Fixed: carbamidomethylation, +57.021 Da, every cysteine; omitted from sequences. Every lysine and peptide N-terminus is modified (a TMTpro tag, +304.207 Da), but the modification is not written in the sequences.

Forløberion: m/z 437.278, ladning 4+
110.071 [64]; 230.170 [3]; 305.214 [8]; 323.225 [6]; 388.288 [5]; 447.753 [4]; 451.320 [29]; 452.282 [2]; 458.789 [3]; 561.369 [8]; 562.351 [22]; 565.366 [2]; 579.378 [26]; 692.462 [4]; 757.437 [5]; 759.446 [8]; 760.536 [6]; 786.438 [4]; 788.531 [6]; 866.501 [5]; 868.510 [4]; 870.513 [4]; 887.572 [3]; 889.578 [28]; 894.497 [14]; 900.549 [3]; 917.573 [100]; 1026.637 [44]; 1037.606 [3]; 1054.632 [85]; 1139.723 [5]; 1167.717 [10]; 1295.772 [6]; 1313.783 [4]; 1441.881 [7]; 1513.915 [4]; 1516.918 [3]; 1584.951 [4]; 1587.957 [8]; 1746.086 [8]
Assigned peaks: {"y_1+": 451.320, "y_2+": 579.378, "y_3+": 692.462, "b_4+": 788.531, "b_5+": 917.573, "b_6+": 1054.632, "b_7+": 1167.717, "b_8+": 1295.772, "y_2-H2O+": 561.369, "y_2-NH3+": 562.351, "b_5-NH3+": 900.549, "b_6-NH3+": 1037.606, "a_4+": 760.536, "a_5+": 889.578, "a_6+": 1026.637, "a_7+": 1139.723, "prec+": 1746.086, "imm H": 110.071, "whole tag": 305.214}
First choice: RLTLEHIQK
Conf.: firm
Modifications: only the fixed ones
Chemical formula: C66[13C]14H138N18[15N]4O20
Share of listed intensity explained: 82%
Cleavages seen: 5 of 8
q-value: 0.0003
Source protein: Serine/threonine-protein kinase BRSK2 (Brsk2, D3ZML2)
Observed mass: 1745.083 Da

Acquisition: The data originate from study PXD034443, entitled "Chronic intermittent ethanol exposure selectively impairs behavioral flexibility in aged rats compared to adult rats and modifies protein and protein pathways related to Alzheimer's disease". Sample organism: Rattus norvegicus. Sample conditions: material: hippocampus; time: aged (70 weeks old at start); tmt mix: ethanol gavage and water gavage rats; fraction: 13. Proteins were digested with trypsin. The instrument was Q Exactive HF.